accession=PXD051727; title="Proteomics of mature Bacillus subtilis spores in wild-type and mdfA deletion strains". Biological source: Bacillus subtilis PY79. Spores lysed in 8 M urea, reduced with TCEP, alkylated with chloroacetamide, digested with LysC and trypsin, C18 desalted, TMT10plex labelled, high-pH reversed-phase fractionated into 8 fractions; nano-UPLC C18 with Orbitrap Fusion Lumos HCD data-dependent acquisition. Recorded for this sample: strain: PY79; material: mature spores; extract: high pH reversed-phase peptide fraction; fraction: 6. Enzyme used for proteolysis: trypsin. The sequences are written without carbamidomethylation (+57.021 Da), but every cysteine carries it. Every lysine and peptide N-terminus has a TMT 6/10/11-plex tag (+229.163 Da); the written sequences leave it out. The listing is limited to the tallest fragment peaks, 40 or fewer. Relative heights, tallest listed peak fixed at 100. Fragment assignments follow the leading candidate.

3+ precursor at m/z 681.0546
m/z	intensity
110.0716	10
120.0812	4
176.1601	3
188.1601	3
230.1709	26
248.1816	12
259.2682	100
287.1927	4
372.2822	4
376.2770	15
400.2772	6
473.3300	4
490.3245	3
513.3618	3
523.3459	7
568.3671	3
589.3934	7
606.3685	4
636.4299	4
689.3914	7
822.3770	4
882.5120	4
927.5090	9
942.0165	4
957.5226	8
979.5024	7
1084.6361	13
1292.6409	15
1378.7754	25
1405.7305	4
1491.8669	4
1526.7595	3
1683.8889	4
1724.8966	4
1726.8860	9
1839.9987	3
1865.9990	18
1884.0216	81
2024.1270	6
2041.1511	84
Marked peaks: {"376.2770": "y(1) +K", "523.3459": "y(2) +F", "636.4299": "y(3) +I", "287.1927": "b(1) +G", "400.2772": "b(2) +L", "513.3618": "b(3) +I", "979.5024": "b(7)", "1292.6409": "b(10) +QAN", "1405.7305": "b(11) +I", "372.2822": "a(2)", "2041.1511": "p", "120.0812": "immonium F", "230.1709": "whole tag"}
Likeliest peptide: GLINNTDQANIIFK plus a sodium ion in place of a proton (+21.982 Da), site not determined
ID confidence: uncertain
Competing matches: none found